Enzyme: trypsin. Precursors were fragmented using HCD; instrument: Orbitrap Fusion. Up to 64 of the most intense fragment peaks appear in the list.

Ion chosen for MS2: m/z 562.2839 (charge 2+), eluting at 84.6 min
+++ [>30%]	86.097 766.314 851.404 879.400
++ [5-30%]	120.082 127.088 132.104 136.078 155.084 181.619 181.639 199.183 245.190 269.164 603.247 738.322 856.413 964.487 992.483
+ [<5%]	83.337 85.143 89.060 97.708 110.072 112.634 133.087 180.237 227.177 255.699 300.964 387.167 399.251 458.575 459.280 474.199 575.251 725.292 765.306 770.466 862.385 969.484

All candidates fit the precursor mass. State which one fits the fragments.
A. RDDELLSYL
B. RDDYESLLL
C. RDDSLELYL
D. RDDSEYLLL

RDDSEYLLL, candidate D. Per candidate, the matched b and y ions number 3 for A, 6 for B, 4 for C and 8 for D.

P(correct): 0.99
Labelled peaks:
y1 132.10
y2 245.19
b3 387.17
b4 474.20
b5 603.25
b6 766.31
b7 879.40
b8 992.48
y2-H2O 227.18
a5 575.25
a6 738.32
a7 851.40
a8 964.49
imm. L/I 86.10
imm. Y 136.08